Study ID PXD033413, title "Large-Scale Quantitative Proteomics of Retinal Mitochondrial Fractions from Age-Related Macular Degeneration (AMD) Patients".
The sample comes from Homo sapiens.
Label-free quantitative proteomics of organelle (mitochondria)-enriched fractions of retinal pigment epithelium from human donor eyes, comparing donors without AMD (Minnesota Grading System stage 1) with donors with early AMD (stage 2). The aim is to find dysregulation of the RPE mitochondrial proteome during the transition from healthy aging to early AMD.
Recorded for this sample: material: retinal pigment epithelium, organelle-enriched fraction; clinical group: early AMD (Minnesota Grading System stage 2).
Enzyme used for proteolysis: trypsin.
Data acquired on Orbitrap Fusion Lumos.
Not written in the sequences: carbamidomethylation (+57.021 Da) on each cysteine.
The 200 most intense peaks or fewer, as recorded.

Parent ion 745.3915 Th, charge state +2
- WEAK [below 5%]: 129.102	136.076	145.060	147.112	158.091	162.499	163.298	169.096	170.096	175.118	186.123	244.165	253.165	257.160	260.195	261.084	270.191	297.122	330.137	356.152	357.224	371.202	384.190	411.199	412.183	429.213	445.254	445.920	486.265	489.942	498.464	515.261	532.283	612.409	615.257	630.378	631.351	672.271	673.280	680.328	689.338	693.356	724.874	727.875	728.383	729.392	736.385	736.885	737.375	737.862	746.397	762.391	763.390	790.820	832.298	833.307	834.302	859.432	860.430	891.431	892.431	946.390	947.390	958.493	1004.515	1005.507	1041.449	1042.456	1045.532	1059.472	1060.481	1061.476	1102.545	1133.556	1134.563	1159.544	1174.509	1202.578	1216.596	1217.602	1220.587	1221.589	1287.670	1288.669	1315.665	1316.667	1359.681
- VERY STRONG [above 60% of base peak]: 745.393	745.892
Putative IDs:
1. LRSELEMVSGNVR [near certain]
PTMs: none; Formula: C61H108N20O21S; Theoretical neutral mass: 1488.7719 Da; Share of listed intensity explained: 89%; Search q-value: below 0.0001; Precursor neutral mass: 1488.768 Da; Order taken from the database: L1-R2
Marked peaks: int. SG 145.060; y1-NH3 158.091; y1 175.118; b2-NH3 253.165; y2-NH3 257.160; b2 270.191; b3 357.224; y3-NH3 371.202; y4 445.254; b4 486.265; y5-NH3 515.261; y5 532.283; y6 631.351; y12-NH3 2+ 680.328; b6 728.383; b6 isotope 729.392; prec-H2O 2+ 736.385; prec-NH3 2+ 736.885; prec 2+ 745.393; prec 2+ isotope 745.892; prec 2+ 2nd isotope 746.397; y7 762.391; y7 isotope 763.390; b7 859.432; b7 isotope 860.430; y8 891.431; y8 isotope 892.431; b8 958.493; y9 1004.515; b9 1045.532; b10 1102.545; y10 1133.556; y10 isotope 1134.563; y11-H2O 1202.578; b11 1216.596; b11 isotope 1217.602; y11 1220.587; y11 isotope 1221.589; a12 1287.670; a12 isotope 1288.669; b12 1315.665; b12 isotope 1316.667